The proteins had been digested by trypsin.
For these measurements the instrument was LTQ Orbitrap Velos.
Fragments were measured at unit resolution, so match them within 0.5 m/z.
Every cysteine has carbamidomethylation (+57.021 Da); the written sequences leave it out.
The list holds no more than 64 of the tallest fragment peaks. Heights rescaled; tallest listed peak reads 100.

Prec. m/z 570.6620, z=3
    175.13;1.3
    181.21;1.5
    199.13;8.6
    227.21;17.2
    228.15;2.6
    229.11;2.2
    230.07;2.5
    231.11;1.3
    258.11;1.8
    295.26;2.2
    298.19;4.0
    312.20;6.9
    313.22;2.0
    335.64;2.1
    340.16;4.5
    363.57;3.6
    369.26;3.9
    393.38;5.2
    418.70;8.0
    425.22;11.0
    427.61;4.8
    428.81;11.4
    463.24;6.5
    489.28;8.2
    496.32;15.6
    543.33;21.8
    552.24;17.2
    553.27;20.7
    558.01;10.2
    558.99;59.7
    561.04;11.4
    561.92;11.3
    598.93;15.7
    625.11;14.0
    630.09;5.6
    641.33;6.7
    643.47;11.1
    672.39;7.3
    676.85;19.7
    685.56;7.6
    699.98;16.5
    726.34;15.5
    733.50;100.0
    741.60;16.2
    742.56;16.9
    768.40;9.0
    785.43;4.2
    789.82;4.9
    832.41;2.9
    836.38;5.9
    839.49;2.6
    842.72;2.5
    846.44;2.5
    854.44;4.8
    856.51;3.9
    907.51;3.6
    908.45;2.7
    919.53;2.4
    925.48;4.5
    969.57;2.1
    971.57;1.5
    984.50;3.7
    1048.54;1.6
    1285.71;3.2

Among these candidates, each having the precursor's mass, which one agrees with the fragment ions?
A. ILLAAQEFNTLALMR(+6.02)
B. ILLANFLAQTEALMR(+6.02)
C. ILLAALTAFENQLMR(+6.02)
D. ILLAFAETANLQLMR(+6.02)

Best fit: B

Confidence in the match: very strong, 99%
Assignments:
y1+ 181.21
y3+ 425.22
y4+ 496.32
y5+ 625.11
y6+ 726.34
y7+ 854.44
y7++ 427.61
y8+ 925.48
y8++ 463.24
y13++ 742.56
b2+ 227.21
b3+ 340.16
b6+ 672.39
b7+ 785.43
b8+ 856.51
b8++ 428.81
b9+ 984.50
b10++ 543.33
b12+ 1285.71
b12++ 643.47
b13++ 699.98
y7-H2O+ 836.38
y7-H2O++ 418.70
y8-H2O+ 907.51
y11-H2O++ 641.33
y12-H2O++ 676.85
y13-H2O++ 733.50
b7-NH3+ 768.40
b8-NH3+ 839.49
b11-H2O++ 598.93
a2+ 199.13